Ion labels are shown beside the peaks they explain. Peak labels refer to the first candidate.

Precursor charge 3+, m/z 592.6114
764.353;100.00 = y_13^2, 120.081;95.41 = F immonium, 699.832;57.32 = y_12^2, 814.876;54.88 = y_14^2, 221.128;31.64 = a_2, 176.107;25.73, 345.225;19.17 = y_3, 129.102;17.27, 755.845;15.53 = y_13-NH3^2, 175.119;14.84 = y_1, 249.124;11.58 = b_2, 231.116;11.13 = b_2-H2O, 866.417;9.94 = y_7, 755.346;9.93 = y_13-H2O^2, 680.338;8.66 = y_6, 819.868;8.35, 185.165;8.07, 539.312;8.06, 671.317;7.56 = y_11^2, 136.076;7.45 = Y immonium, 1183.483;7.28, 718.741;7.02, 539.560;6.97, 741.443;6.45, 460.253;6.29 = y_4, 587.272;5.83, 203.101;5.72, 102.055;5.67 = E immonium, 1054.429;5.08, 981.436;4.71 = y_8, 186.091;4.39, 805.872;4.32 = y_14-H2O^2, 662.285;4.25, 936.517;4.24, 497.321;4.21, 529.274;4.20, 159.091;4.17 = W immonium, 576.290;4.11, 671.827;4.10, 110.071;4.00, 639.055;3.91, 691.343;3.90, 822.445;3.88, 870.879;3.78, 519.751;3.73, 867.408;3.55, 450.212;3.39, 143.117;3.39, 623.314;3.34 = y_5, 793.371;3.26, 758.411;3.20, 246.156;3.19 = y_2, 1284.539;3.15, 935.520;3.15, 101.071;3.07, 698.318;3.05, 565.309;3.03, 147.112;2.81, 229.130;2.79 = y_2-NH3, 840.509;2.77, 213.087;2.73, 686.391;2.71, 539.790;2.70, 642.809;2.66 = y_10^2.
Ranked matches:
1. FTEGGFRDWGYDVAR [99%]
Monoisotopic mass: 1774.8063 Da | Explained intensity: 70% | Backbone bonds with an ion: 13 of 14 | From protein: Isocitrate dehydrogenase [NADP] (Amuc_1880, B2UN83) | Location: 237-251 | Order taken from the database: F6-R7

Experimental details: The biological source of the sample is Akkermansia muciniphila ATCC BAA-835. Conditions of this sample: strain: MucT (ATCC BAA-835); material: cells; medium: basal medium; treatment: vehicle control; time: 12 h. Digest: trypsin. Acquired on Orbitrap Exploris 480 with HCD.